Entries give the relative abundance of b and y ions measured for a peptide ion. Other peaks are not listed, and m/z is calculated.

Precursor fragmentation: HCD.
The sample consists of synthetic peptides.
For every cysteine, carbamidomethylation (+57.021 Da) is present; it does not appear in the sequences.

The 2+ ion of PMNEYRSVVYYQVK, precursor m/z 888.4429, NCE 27
[147.113, 25] = y1
[229.101, 4] = b2
[246.181, 38] = y2
[374.240, 21] = y3
[472.186, 7] = b4
[537.303, 36] = y4
[538.763, 19] = b9²⁺
[620.295, 31] = b10²⁺
[652.854, 6] = y10²⁺
[700.366, 39] = y5
[701.827, 32] = b11²⁺
[765.856, 100] = b12²⁺
[774.396, 6] = y12²⁺
[799.435, 8] = y6
[815.390, 29] = b13²⁺
[839.917, 7] = y13²⁺
[977.451, 21] = b8
[985.535, 6] = y8
[1076.519, 54] = b9
[1239.583, 51] = b10
[1304.700, 8] = y10
[1402.646, 34] = b11
[1530.705, 25] = b12

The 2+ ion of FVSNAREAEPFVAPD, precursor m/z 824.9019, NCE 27
[231.098, 100] = y2
[247.144, 2] = b2
[302.135, 28] = y3
[551.270, 12] = b10²⁺
[624.804, 13] = b11²⁺
[645.324, 6] = y6
[674.338, 9] = b12²⁺
[709.857, 6] = b13²⁺
[875.437, 3] = b8
[1004.480, 21] = b9
[1101.532, 2] = b10
[1248.601, 9] = b11
[1347.669, 18] = b12
[1402.660, 1] = y13
[1418.706, 39] = b13

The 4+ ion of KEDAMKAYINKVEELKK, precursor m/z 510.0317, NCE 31
[147.113, 100] = y1
[258.145, 11] = b2
[275.208, 26] = y2
[373.172, 26] = b3
[373.226, 37] = y6²⁺
[387.694, 21] = b7²⁺
[388.292, 26] = y3
[421.915, 5] = y10³⁺
[437.274, 16] = y7²⁺
[444.209, 21] = b4
[445.594, 11] = y11³⁺
[464.583, 21] = b12³⁺
[469.226, 21] = b8²⁺
[488.292, 16] = y12³⁺
[494.295, 37] = y8²⁺
[517.334, 26] = y4
[525.768, 11] = b9²⁺
[550.837, 53] = y9²⁺
[555.652, 21] = y14³⁺
[575.249, 47] = b5
[582.790, 11] = b10²⁺
[593.994, 21] = y15³⁺
[631.005, 37] = b16³⁺
[632.369, 68] = y10²⁺
[637.008, 53] = y16³⁺
[646.377, 84] = y5
[646.837, 21] = b11²⁺
[667.888, 79] = y11²⁺
[703.344, 21] = b6
[731.935, 16] = y12²⁺
[745.445, 37] = y6
[825.414, 5] = b14²⁺
[881.956, 11] = b15²⁺
[987.583, 11] = y8

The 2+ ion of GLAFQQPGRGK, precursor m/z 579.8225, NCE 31
[147.113, 4] = y1
[171.113, 26] = b2
[204.134, 5] = y2
[242.150, 43] = b3
[385.717, 4] = y7²⁺
[389.218, 7] = b4
[417.257, 3] = y4
[459.251, 27] = y8²⁺
[494.770, 33] = y9²⁺
[514.310, 100] = y5
[517.277, 5] = b5
[551.312, 5] = y10²⁺
[642.368, 49] = y6
[645.336, 5] = b6
[770.427, 48] = y7
[917.495, 31] = y8
[955.511, 5] = b9
[988.532, 22] = y9

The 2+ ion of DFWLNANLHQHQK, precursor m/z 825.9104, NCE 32
[147.113, 13] = y1
[263.103, 45] = b2
[275.171, 23] = y2
[412.230, 52] = y3
[449.182, 89] = b3
[488.260, 5] = y8²⁺
[540.289, 29] = y4
[545.281, 13] = y9²⁺
[562.266, 20] = b4
[601.823, 21] = y10²⁺
[676.309, 4] = b5
[677.348, 60] = y5
[694.863, 31] = y11²⁺
[747.346, 15] = b6
[768.397, 7] = y12²⁺
[790.432, 21] = y6
[904.475, 38] = y7
[974.473, 8] = b8
[975.512, 44] = y8
[1089.555, 100] = y9
[1111.532, 9] = b9
[1202.639, 52] = y10
[1239.591, 7] = b10
[1376.649, 6] = b11
[1388.718, 8] = y11

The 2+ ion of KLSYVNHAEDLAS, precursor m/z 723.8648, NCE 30
[106.050, 2] = y1
[177.087, 5] = y2
[242.186, 6] = b2
[329.218, 2] = b3
[421.730, 7] = b7²⁺
[457.248, 7] = b8²⁺
[492.282, 1] = b4
[521.769, 9] = b9²⁺
[579.283, 100] = b10²⁺
[591.350, 3] = b5
[635.825, 33] = b11²⁺
[671.344, 26] = b12²⁺
[705.393, 2] = b6
[742.337, 2] = y7
[842.452, 4] = b7
[856.380, 2] = y8
[913.489, 4] = b8
[955.448, 1] = y9
[1042.532, 2] = b9
[1157.559, 6] = b10
[1205.543, 4] = y11
[1270.643, 2] = b11
[1318.627, 2] = y12

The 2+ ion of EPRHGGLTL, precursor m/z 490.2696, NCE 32
[132.102, 36] = y1
[233.150, 100] = y2
[317.656, 29] = b6²⁺
[374.198, 29] = b7²⁺
[383.204, 8] = b3
[424.722, 23] = b8²⁺
[425.748, 15] = y8²⁺
[520.263, 8] = b4
[577.284, 6] = b5
[634.306, 38] = b6
[747.390, 50] = b7
[753.437, 7] = y7
[848.437, 11] = b8
[850.489, 4] = y8

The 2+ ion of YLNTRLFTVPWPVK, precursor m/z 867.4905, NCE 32
[147.113, 26] = y1
[246.181, 7] = y2
[343.234, 100] = y3
[505.277, 2] = b8²⁺
[529.313, 6] = y4
[603.338, 5] = b10²⁺
[626.366, 34] = y5
[696.377, 2] = b11²⁺
[725.434, 2] = y6
[744.904, 8] = b12²⁺
[761.430, 2] = b6
[908.499, 2] = b7
[973.551, 2] = y8
[1009.547, 11] = b8
[1108.615, 63] = b9
[1205.668, 3] = b10
[1391.747, 54] = b11

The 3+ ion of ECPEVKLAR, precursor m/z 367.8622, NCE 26
[175.119, 6] = y1
[244.171, 3] = y4²⁺
[246.156, 6] = y2
[290.081, 3] = b2
[293.705, 7] = y5²⁺
[358.227, 5] = y6²⁺
[359.240, 16] = y3
[406.753, 100] = y7²⁺
[486.768, 3] = y8²⁺
[487.335, 18] = y4
[586.404, 32] = y5
[715.446, 18] = y6

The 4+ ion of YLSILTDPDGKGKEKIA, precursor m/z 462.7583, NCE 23
[203.139, 2] = y2
[277.155, 11] = b2
[323.200, 2] = y6²⁺
[348.201, 63] = y10³⁺
[364.187, 5] = b3
[386.544, 8] = y11³⁺
[415.758, 5] = y8²⁺
[420.226, 7] = y12³⁺
[457.921, 6] = y13³⁺
[473.272, 8] = y9²⁺
[477.271, 18] = b4
[495.615, 2] = y14³⁺
[521.798, 100] = y10²⁺
[524.626, 13] = y15³⁺
[562.321, 5] = y16³⁺
[579.312, 31] = y11²⁺
[590.355, 10] = b5
[629.836, 37] = y12²⁺
[630.827, 3] = b12²⁺
[686.378, 23] = y13²⁺
[806.429, 2] = b7
[830.509, 1] = y8